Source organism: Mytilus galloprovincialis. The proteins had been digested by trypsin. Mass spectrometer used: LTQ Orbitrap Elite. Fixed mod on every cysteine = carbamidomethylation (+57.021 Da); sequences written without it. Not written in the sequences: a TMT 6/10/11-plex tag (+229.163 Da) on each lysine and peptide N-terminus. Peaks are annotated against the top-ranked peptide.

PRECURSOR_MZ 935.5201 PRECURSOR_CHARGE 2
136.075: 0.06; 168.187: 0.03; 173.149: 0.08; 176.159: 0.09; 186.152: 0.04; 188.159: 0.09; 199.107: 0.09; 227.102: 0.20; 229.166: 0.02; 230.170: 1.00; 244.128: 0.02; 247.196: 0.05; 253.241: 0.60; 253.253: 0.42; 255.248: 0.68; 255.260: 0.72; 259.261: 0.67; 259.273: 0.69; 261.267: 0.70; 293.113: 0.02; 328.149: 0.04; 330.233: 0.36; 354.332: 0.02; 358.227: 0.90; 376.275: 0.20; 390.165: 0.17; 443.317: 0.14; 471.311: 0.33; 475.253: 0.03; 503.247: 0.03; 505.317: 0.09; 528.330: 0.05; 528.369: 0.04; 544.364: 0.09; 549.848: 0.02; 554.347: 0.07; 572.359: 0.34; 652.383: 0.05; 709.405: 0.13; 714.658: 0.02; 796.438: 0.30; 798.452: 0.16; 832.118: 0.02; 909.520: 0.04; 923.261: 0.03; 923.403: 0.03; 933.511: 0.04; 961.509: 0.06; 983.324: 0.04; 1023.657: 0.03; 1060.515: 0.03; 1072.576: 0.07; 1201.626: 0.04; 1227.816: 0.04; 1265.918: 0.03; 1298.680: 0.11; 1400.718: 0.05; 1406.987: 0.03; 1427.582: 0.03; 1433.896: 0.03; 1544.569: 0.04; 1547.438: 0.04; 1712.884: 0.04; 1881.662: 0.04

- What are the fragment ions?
  376.275 y1 +K; 505.317 y2 +E; 652.383 y3 +F; 709.405 y4 +G; 796.438 y5 +S; 909.520 y6 +I; 1072.576 y7 +Y; 1201.626 y8 +E; 1298.680 y9 +P; 358.227 b1 +Q; 471.311 b2 +I; 572.359 b3 +T; 798.452 b5 +PE; 961.509 b6 +Y; 554.347 b3-H2O; 330.233 a1; 443.317 a2; 544.364 a3; 328.149 internal TPE; 390.165 internal PEY; 503.247 internal PEYI; 136.075 imm. Y; 230.170 intact tag

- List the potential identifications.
  QITPEYISGFEK, confident, 99%

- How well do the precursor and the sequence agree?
  Against the calculated m/z of 935.5218, the error is -1.8 ppm.

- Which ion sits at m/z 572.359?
  m/z 572.359 = b3; the first 3 residues (QIT), charge 1+.

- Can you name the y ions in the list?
  y1, y2, y3, y4, y5, y6, y7, y8 and y9.

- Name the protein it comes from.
  Pseudouridylate synthase / pseudouridine kinase (MGAL_10B065941, A0A8B6EIR6), residues 396 to 407.